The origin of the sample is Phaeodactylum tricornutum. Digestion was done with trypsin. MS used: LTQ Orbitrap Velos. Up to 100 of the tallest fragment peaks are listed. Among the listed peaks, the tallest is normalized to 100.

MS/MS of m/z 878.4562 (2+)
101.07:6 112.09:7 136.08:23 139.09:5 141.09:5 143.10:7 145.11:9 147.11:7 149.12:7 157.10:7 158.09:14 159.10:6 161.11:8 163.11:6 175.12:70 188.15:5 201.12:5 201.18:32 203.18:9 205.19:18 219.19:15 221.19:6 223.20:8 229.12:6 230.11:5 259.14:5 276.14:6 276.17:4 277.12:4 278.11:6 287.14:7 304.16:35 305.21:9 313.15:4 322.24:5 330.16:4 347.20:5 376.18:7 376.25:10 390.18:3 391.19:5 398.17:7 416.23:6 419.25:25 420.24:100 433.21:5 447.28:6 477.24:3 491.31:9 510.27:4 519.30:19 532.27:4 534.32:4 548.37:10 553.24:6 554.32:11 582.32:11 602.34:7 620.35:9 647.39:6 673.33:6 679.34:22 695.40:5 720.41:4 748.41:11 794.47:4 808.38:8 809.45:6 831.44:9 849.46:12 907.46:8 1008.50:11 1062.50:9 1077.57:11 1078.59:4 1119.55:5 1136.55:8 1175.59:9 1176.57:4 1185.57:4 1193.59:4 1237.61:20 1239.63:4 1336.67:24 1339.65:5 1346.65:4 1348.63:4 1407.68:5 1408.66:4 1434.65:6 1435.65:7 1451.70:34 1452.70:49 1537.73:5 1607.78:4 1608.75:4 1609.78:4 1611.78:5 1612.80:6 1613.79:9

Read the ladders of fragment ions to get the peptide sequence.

The precursor's neutral mass is 1754.898 Da, given m/z 878.4562 and charge 2+.

Reading the y ions from the C-terminus, with water plus a proton (19.018) as the start:
y1 175.12: +156.10 = R
y2 304.16: +129.04 = E
y3 433.21: +129.05 = E
y4 532.27: +99.06 = V
y5 679.34: +147.07 = F
y6 808.38: +129.04 = E
y7 907.46: +99.08 = V
y8 1008.50: +101.04 = T
y9 1136.55: +128.05 = Q
y10 1237.61: +101.06 = T
y11 1336.67: +99.06 = V
MH+ minus the last y ion: 419.24 = D with the terminal +304.21

The b ladder begins at 1.007 (a proton) and is read from the N-terminus:
b1 420.24: +419.23 = D with the terminal +304.21
b2 519.30: +99.06 = V
b3 620.35: +101.05 = T
b4 748.41: +128.06 = Q
b5 849.46: +101.05 = T
b7 1077.57: +228.11 = perhaps D + L/I, or E + V, or M + P (order unknown)

Peptide matched to the spectrum: (itraq8)-DVTQTVEFVEER, computed mass 1754.899 Da.

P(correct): 99%
Fragment annotation:
420.24  b1+
175.12  y1+
304.16  y2+
1336.67  y11+
679.34  y5+
1237.61  y10+
519.30  b2+
158.09  y1-NH3+
849.46  b5+
1077.57  b7+
1008.50  y8+
748.41  b4+
491.31  a2+
620.35  b3+
305.21  intact tag
831.44  b5-H2O+
808.38  y6+
1136.55  y9+
907.46  y7+
602.34  b3-H2O+
112.09  R-NH3 immonium
287.14  y2-NH3+
376.18  internal-VEF
229.12  internal-VE
101.07  Q immonium
433.21  y3+
201.12  internal-VT
230.11  internal-TQ
1119.55  y9-NH3+
277.12  internal-EF
330.16  internal-TVE
532.27  y4+
720.41  a4+
477.24  internal-TVEF